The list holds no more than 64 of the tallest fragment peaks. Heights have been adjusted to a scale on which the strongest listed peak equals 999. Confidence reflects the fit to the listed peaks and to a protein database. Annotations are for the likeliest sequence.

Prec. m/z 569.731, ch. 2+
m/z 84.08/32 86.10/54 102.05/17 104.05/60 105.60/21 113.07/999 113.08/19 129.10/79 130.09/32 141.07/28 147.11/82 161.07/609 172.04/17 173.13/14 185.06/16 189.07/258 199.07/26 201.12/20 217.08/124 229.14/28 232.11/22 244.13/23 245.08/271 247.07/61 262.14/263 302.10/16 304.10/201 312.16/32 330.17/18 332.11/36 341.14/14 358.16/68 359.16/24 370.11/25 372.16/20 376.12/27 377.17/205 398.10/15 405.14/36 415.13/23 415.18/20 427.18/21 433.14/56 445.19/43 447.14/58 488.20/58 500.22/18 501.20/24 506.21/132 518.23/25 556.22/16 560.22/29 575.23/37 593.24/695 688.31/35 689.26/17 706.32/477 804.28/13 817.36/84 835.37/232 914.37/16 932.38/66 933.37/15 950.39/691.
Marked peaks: 147.11 is y1 +K | 262.14 is y2 +D | 377.17 is y3 +D | 506.21 is y4 +E | 593.24 is y5 +S | 706.32 is y6 +L | 835.37 is y7 +E | 950.39 is y8 +D | 189.07 is b2 +GM | 304.10 is b3 +D | 433.14 is b4 +E | 129.10 is y1-H2O | 130.09 is y1-NH3 | 244.13 is y2-H2O | 359.16 is y3-H2O | 488.20 is y4-H2O | 575.23 is y5-H2O | 688.31 is y6-H2O | 817.36 is y7-H2O | 932.38 is y8-H2O | 933.37 is y8-NH3 | 415.13 is b4-H2O | 161.07 is a2 | 405.14 is a4 | 173.13 is internal-LS-CO | 199.07 is internal-SE-H2O | 201.12 is internal-LS | 217.08 is internal-SE | 245.08 is internal-DE | 247.07 is internal-MD | 312.16 is internal-ELS-H2O | 330.17 is internal-ELS | 332.11 is internal-SED | 358.16 is internal-DEL | 376.12 is internal-MDE | 445.19 is internal-DELS | 447.14 is internal-SEDD | 84.08 is imm(K-NH3) | 86.10 is imm(L/I) | 102.05 is imm(E) | 104.05 is imm(M)
Candidate sequences:
- GMDELSEDDK (99%)
PTMs: none | Elemental formula: C44H71N11O22S | Matched intensity: 79% | Cleavage: one end was not made by the enzyme | Stretches of unproven order: G1-M2

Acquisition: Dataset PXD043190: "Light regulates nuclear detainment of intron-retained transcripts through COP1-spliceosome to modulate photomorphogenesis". The biological source of the sample is Arabidopsis thaliana. Sample conditions: genotype: DCS1 overexpression (YFP tag); treatment: immunoprecipitation bait DCS1 (YFP tag). The protein sample was treated with trypsin for digestion. Peptides were fragmented with HCD and the spectra were recorded on Orbitrap Fusion.